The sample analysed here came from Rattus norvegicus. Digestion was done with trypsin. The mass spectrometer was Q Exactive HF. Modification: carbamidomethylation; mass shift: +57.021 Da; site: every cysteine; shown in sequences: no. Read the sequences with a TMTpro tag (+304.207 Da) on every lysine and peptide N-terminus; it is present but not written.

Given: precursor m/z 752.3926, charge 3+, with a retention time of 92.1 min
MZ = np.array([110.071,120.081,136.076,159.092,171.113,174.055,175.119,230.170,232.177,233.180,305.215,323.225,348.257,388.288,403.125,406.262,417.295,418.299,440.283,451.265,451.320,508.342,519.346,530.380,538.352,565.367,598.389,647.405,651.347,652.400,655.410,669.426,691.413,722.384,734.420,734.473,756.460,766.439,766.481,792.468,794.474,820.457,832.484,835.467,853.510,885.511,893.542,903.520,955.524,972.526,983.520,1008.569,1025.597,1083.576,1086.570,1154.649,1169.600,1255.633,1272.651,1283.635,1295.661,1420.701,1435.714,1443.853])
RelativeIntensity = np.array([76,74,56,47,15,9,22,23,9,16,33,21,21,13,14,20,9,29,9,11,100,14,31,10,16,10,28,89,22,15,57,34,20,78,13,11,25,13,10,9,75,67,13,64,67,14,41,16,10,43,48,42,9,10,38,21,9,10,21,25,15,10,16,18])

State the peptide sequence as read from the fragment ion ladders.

The neutral mass of the precursor (m/z 752.3926, 3+) is 2254.156 Da.

y ions: C-terminus first, starting mass water plus a proton (19.018):
y1 175.119: +156.101 = R
y3 451.265: +276.146 = a gap consistent with L/I + Y
y5 651.347: +200.082 = a gap consistent with A + E
y6 722.384: +71.037 = A
y7 835.467: +113.083 = L/I
y8 972.526: +137.059 = H
y9 1086.570: +114.044 = N
y10 1272.651: +186.081 = W
y11 1435.714: +163.063 = Y
From the final y ion to the full peptide (MH+): 819.45 = an unassigned stretch

b series, read from the N-terminus, beginning at a proton (1.007):
b1 418.299: +417.292 = L/I with the terminal +304.21
b3 691.413: +273.114 = a gap consistent with C(+57.02) + L/I, or S + W
b4 820.457: +129.044 = E
b5 983.520: +163.063 = Y
b6 1169.600: +186.080 = W
b7 1283.635: +114.035 = N
b8 1420.701: +137.066 = H

From these steps alone: L<273.114>EYWNHLA<200.082><276.146>R. Read L as L or I.

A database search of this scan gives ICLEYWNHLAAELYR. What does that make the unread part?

C[Carbamidomethyl]L weighs 273.115, for the gap of 273.114.
AE weighs 200.080, for the gap of 200.082.
LY weighs 276.147, for the gap of 276.146.
Its calculated mass is 2254.153 Da, and the precursor gives 2254.156.

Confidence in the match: 0.99
Ions assigned: 110.071 [Imm-H], 136.076 [Imm-Y], 159.092 [Imm-W], 175.119 [y1], 305.215 [intact tag], 418.299 [b1], 451.265 [y3], 651.347 [y5], 691.413 [b3], 722.384 [y6], 820.457 [b4], 835.467 [y7], 955.524 [a5], 972.526 [y8], 983.520 [b5], 1086.570 [y9], 1169.600 [b6], 1255.633 [y10-NH3], 1272.651 [y10], 1283.635 [b7], 1420.701 [b8], 1435.714 [y11]